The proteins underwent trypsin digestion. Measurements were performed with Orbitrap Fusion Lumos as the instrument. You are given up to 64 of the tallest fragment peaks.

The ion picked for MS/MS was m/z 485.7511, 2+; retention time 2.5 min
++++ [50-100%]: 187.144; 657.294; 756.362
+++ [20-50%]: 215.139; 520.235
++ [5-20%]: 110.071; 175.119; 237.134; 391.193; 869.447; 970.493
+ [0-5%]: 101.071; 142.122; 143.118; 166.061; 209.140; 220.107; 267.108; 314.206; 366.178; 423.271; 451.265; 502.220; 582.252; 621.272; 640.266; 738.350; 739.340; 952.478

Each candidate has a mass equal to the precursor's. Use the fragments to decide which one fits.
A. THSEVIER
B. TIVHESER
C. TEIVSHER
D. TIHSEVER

TIVHESER, candidate B. Matched b and y ions per candidate: 2 for A, 9 for B, 2 for C and 4 for D.

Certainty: 0.99
Matched peaks: 110.071 [immonium H]; 175.119 [y1]; 187.144 [a2]; 209.140 [int. VH-CO]; 215.139 [b2]; 237.134 [int. VH]; 267.108 [int. HE]; 314.206 [b3]; 366.178 [int. VHE]; 391.193 [y3]; 423.271 [a4]; 451.265 [b4]; 502.220 [y4-H2O]; 520.235 [y4]; 640.266 [y5-NH3]; 657.294 [y5]; 738.350 [y6-H2O]; 739.340 [y6-NH3]; 756.362 [y6]; 869.447 [y7]; 970.493 [parent]